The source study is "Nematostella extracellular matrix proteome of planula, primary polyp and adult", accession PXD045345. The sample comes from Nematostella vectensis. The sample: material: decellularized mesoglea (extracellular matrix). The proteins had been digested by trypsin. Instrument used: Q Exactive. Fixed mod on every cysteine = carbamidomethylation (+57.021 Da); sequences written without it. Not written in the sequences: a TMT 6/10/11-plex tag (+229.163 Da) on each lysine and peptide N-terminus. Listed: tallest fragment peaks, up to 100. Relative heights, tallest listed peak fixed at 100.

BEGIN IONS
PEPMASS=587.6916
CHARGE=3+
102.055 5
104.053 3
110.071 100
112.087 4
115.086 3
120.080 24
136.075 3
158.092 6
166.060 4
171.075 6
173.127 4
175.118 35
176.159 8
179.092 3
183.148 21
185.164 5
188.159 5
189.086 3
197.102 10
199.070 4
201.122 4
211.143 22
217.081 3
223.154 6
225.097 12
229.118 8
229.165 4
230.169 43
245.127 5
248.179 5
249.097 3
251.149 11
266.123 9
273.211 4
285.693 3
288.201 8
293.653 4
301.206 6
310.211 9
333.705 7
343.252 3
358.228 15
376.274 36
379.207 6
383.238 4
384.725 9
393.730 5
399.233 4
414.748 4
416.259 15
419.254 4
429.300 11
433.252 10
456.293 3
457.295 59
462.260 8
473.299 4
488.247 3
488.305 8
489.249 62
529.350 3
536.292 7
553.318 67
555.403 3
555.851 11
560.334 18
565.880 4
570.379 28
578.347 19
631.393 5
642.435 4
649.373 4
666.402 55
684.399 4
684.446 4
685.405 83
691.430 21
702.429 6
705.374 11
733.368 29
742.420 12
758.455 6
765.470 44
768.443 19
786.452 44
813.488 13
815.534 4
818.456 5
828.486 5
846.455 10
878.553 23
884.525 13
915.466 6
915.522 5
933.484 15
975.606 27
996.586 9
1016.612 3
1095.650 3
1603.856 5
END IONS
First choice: AGVIDTPLVIHQLR - 0.99
Modifications: only the fixed ones | Molecular formula: C77[13C]4H138N21[15N]O21 | Monoisotopic mass: 1760.0511 Da | Bond coverage: 13 of 13 | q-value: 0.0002 | Taxon: Nematostella vectensis
Peak annotations:
110.071: immonium H
112.087: immonium R-NH3
158.092: y1-NH3
175.118: y1
183.148: PL-CO internal
189.086: DT-CO internal
199.070: DT-H2O internal
201.122: ID-CO internal
211.143: PL internal
217.081: DT internal
223.154: IH-CO internal
229.118: ID internal
230.169: tag ion
251.149: IH internal
266.123: HQ internal
273.211: a1
288.201: y2
301.206: b1
310.211: PLV internal
333.705: y5++
358.228: b2
379.207: IHQ internal
383.238: y6++
399.233: y3-NH3
416.259: y3
429.300: a3
457.295: b3
488.305: y8++
536.292: y4-NH3
553.318: y4
570.379: b4
649.373: y5-NH3
666.402: y5
685.405: b5
758.455: a6
765.470: y6
768.443: b6-H2O
786.452: b6
878.553: y7
975.606: y8
996.586: b8
1095.650: b9